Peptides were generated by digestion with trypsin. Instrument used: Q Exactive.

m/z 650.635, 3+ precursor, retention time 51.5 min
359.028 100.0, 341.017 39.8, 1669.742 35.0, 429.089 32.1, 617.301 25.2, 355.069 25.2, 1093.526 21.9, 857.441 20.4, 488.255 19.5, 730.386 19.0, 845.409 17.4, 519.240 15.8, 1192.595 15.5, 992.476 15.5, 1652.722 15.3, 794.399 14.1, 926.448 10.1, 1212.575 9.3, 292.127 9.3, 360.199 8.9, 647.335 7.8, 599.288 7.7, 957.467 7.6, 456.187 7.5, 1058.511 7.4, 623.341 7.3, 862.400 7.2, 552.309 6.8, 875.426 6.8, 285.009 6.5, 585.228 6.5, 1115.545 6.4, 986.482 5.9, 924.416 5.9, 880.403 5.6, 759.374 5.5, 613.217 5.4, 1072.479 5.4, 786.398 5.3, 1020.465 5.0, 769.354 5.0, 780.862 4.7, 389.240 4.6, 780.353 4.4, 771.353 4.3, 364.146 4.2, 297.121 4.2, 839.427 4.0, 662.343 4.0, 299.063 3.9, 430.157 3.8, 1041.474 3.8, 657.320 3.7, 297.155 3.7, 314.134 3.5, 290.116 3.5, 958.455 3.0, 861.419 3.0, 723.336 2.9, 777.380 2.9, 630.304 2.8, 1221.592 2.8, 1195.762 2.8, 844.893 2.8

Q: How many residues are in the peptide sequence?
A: 15 residues.

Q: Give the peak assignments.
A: y4 = 519.240, y5-17 = 630.304, y5 = 647.335, y12-18^2+ = 771.353, y6-17 = 777.380, y12^2+ = 780.353, y6 = 794.399, b13^2+ = 844.893, y7 = 957.467, y8-17 = 1041.474, y8 = 1058.511, y13-18 = 1669.742

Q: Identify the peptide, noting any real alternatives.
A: {"VYQEEGWTYFKKEEN": "99%"}

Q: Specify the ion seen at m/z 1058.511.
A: m/z: 1058.511 | Ion: y8 | Description: the last 8 residues (TYFKKEEN), charge 1+